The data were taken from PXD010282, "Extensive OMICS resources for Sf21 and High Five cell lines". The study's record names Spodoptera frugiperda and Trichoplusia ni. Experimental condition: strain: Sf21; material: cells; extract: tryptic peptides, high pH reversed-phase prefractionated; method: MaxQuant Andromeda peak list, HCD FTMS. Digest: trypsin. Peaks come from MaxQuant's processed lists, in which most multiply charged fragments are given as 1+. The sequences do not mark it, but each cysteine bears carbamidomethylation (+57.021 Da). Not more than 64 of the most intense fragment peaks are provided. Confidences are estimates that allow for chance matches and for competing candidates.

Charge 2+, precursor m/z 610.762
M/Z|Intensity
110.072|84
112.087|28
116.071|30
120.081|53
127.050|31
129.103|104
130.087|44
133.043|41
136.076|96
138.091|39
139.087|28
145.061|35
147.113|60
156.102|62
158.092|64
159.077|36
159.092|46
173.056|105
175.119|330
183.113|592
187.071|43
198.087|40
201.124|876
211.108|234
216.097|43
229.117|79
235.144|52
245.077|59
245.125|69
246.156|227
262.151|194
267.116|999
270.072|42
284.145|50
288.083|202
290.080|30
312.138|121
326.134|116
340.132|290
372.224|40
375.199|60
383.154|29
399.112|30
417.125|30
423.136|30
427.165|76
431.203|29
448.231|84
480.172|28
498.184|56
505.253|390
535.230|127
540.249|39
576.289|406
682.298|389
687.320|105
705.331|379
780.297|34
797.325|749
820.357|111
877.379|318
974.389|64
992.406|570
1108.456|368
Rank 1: EVDGDEAGWSR, probability 0.99
PTMs: none; Molecular formula: C50H73N15O21; Matched intensity: 49%; Backbone bonds with an ion: 9 of 10; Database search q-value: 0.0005; Precursor neutral mass: 1219.509 Da
Peak annotations:
y1 175.119
y2 262.151
y3 448.231
y4 505.253
y5 576.289
y6 705.331
y7 820.357
y8 877.379
y9 992.406
b2 229.117
y1-NH3 158.092
y2-NH3 245.125
y3-NH3 431.203
y6-H2O 687.320
y9-H2O 974.389
b2-H2O 211.108
b3-H2O 326.134
b4-H2O 383.154
b5-H2O 498.184
a2 201.124
DG-CO internal 145.061
DG internal 173.056
DE internal 245.077
DGD internal 288.083
DGDE internal 417.125
imm R-NH3 112.087
imm W 159.092